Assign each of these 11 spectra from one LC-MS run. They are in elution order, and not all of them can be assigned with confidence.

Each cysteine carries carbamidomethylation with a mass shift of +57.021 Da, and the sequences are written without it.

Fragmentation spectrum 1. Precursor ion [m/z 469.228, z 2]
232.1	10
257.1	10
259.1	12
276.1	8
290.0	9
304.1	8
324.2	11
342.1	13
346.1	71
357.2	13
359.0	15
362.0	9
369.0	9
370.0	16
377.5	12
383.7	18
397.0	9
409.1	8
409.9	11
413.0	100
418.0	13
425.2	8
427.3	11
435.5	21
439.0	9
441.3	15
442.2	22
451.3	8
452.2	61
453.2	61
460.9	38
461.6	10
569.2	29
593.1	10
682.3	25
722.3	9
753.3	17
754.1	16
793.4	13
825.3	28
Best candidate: IPDDQHGR 25%
Assignments: 232.1 -> y2, 369.0 -> y3, 413.0 -> y7^2, 441.3 -> b4, 569.2 -> b5

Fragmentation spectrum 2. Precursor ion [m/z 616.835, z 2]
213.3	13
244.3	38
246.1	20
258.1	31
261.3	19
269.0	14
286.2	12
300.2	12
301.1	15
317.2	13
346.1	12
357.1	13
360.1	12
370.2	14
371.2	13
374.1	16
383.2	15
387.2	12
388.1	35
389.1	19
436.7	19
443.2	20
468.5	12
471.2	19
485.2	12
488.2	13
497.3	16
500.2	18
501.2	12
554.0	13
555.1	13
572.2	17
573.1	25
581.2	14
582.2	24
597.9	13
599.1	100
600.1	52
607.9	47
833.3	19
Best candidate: QGTIAADSSVKR 40%
Assignments: 833.3 -> y8, 471.2 -> b5, 286.2 -> y2-NH3, 269.0 -> b3-H2O, 383.2 -> b4-NH3, 443.2 -> a5, 607.9 -> precursor-H2O^2

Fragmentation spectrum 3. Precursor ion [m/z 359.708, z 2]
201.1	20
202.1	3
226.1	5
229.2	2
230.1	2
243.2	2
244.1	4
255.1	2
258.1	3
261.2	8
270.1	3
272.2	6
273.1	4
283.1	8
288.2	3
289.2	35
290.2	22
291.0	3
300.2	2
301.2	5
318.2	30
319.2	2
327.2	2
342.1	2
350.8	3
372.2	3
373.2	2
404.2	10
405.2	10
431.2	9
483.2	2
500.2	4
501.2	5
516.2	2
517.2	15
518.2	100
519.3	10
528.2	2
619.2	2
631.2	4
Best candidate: SLSIGNK 90%
Bonds covered: 4 of 6; From protein: Biofilm-surface layer protein A (bslA, P71014)
Assignments: 261.2 -> y2, 318.2 -> y3, 431.2 -> y4, 518.2 -> y5, 201.1 -> b2, 288.2 -> b3, 244.1 -> y2-NH3, 300.2 -> y3-H2O, 301.2 -> y3-NH3, 500.2 -> y5-H2O, 501.2 -> y5-NH3, 270.1 -> b3-H2O, 519.3 -> y5 13C

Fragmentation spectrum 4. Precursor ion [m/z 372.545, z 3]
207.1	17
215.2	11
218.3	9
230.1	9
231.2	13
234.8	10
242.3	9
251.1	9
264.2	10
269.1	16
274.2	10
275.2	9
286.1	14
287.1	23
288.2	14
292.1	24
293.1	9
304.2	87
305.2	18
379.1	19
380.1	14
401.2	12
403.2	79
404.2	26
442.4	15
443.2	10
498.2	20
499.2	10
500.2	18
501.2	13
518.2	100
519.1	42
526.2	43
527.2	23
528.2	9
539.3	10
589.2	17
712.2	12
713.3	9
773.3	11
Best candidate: LTQSFAHIAK 65%
Assignments: 218.3 -> y2, 234.8 -> y4^2, 539.3 -> y5, 773.3 -> y7, 215.2 -> b2

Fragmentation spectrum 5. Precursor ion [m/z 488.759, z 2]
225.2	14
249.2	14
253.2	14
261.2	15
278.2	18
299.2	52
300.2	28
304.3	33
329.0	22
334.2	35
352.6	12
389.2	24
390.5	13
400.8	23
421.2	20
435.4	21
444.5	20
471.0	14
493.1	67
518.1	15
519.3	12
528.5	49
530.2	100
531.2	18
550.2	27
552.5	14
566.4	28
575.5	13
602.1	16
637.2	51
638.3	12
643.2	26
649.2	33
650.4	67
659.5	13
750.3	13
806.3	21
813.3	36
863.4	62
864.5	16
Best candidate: IGYLPEER 90%
Bonds covered: 5 of 7; From protein: Uncharacterized ABC transporter ATP-binding protein YhaQ (yhaQ, C0SPB4)
Assignments: 304.3 -> y2, 530.2 -> y4, 643.2 -> y5, 806.3 -> y6, 863.4 -> y7, 334.2 -> b3, 531.2 -> y4 13C, 864.5 -> y7 13C

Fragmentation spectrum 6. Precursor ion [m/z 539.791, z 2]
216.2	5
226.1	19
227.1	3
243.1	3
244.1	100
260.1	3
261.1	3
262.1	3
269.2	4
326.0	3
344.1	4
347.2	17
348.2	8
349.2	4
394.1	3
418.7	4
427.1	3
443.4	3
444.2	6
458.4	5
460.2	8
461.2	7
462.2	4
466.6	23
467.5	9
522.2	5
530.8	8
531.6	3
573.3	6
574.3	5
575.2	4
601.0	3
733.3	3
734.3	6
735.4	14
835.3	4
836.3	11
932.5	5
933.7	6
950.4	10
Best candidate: LETNVDFLK 75%
Assignments: 260.1 -> y2, 522.2 -> y4, 735.4 -> y6, 836.3 -> y7, 418.7 -> y7^2, 344.1 -> b3, 932.5 -> b8, 226.1 -> b2-NH3, 530.8 -> precursor-H2O^2

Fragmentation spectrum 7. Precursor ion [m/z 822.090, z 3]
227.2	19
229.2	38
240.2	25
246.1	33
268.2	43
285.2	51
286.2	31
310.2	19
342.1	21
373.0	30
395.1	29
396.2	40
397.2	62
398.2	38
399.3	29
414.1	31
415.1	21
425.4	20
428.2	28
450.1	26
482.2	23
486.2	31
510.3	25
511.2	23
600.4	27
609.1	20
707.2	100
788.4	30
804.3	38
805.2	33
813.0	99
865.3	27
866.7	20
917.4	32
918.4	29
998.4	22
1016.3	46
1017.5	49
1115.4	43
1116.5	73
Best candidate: not identified

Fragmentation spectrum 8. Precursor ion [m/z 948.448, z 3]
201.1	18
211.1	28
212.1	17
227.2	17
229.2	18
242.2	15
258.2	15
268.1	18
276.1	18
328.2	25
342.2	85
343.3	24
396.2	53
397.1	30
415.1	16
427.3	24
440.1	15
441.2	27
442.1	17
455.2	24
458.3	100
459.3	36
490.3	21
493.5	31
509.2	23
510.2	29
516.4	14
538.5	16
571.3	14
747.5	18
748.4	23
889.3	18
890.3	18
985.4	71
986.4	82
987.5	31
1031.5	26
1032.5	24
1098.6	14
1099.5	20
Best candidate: no peptide assigned

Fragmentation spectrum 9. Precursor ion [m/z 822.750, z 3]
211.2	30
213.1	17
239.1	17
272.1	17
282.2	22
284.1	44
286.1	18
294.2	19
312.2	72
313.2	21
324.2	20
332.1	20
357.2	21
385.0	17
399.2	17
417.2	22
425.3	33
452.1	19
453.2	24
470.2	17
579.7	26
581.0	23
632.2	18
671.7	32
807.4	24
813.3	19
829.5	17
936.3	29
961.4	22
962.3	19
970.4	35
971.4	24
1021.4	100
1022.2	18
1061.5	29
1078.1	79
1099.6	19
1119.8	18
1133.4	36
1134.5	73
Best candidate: no reliable match

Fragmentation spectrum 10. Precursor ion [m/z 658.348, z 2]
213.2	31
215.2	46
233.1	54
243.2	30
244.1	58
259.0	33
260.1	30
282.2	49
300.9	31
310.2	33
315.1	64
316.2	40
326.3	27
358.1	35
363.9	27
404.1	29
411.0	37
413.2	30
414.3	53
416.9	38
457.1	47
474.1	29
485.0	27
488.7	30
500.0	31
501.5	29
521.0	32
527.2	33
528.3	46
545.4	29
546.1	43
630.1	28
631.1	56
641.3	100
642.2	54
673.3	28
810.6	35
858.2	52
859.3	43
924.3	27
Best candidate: LTGICRSAFYK 30%
Assignments: 310.2 -> y2, 457.1 -> y3, 528.3 -> y4, 215.2 -> b2, 545.4 -> b5, 244.1 -> a3

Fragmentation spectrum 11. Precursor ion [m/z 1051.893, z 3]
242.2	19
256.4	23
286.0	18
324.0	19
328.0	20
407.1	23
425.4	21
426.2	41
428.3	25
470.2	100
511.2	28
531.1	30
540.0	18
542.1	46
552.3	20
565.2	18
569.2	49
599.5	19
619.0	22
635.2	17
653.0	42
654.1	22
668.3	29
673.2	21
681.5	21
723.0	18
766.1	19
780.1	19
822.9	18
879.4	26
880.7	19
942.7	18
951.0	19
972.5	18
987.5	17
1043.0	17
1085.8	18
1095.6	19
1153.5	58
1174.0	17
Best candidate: no reliable match

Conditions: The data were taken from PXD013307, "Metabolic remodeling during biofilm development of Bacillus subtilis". The sample was obtained from Bacillus subtilis subsp. subtilis NCIB 3610 = ATCC 6051 = DSM 10. Recorded for this sample: strain: NCIB 3610; material: pellicle biofilm cells; time: 28 h. Protein digestion was performed with trypsin. Fragmented using HCD. Fragment tolerance: 0.5 m/z.